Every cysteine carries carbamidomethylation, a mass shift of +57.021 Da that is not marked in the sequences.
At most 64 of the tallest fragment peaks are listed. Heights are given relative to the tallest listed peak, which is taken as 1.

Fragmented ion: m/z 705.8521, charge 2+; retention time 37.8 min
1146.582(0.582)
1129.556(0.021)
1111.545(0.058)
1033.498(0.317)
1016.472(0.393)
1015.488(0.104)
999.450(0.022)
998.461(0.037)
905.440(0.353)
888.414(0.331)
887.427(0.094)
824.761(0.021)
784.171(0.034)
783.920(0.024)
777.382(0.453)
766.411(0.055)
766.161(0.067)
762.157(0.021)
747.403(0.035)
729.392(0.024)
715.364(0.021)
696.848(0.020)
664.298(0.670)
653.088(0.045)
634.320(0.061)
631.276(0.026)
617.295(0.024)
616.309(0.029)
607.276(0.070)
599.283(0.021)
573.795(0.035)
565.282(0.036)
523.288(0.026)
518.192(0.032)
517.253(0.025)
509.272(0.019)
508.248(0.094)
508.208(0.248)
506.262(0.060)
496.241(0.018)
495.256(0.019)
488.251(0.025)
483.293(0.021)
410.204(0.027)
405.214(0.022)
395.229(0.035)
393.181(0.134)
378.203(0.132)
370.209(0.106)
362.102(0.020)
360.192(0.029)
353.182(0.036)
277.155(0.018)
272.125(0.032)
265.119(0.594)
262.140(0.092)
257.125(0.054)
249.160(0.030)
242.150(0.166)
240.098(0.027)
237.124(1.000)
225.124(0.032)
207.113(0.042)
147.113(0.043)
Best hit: TYLQQIGVDMDK
How sure: 0.99
Modified residues: none; Molecular formula: C61H99N15O21S; Theoretical neutral mass: 1409.6861 Da; Bond coverage: 10 of 11; Protein match: Zinc finger MYM-type protein 1 (ZMYM1, Q5SVZ6); Taxon: Homo sapiens; Measured neutral mass: 1409.690 Da
Explained peaks:
147.113  y1+
237.124  a2+
242.150  internal LQ
249.160  internal YL-CO
257.125  internal QQ
262.140  y2+
265.119  b2+
272.125  internal GVD
277.155  internal YL
360.192  b3-H2O+
362.102  internal DMD
370.209  internal LQQ
378.203  b3+
393.181  y3+
405.214  internal YLQ
483.293  internal LQQI
488.251  b4-H2O+
506.262  b4+
508.208  y4+
508.248  y9-H2O++
517.253  y9++
565.282  y10-NH3++
573.795  y10++
607.276  y5+
616.309  b5-H2O+
617.295  b5-NH3+
634.320  b5+
664.298  y6+
696.848  prec-H2O++
729.392  b6-H2O+
747.403  b6+
777.382  y7+
887.427  y8-H2O+
888.414  y8-NH3+
905.440  y8+
1015.488  y9-H2O+
1016.472  y9-NH3+
1033.498  y9+
1129.556  y10-NH3+
1146.582  y10+

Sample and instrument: Organisms in this study: Homo sapiens and Mus musculus. Conditions of this sample: genotype: JMJD5 wild type. Proteins were subjected to digestion with trypsin. Recorded with HCD fragmentation (instrument: Orbitrap Fusion Lumos).